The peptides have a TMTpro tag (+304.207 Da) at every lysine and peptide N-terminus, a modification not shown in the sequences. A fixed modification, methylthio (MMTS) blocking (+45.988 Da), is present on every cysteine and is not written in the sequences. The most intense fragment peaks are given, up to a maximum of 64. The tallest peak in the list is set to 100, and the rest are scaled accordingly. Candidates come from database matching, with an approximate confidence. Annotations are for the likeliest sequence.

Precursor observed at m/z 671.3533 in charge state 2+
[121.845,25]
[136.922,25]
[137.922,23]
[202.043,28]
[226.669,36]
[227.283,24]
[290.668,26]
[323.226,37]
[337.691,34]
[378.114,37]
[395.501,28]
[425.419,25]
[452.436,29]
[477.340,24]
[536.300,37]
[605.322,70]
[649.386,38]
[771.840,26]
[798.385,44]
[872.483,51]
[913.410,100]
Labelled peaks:
378.114: int LCD
536.300: b3
649.386: b4
798.385: b5
913.410: b6
Possible identities: {"GSSLCDIAIL": 0.65}
Observed mass: 1340.692 Da

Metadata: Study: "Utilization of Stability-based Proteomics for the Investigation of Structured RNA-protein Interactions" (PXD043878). This one is from Homo sapiens. Conditions of this sample: strain: LNCaP; material: nuclear lysate. Digested with trypsin. Which instrument and fragmentation? Orbitrap Exploris 480 and HCD.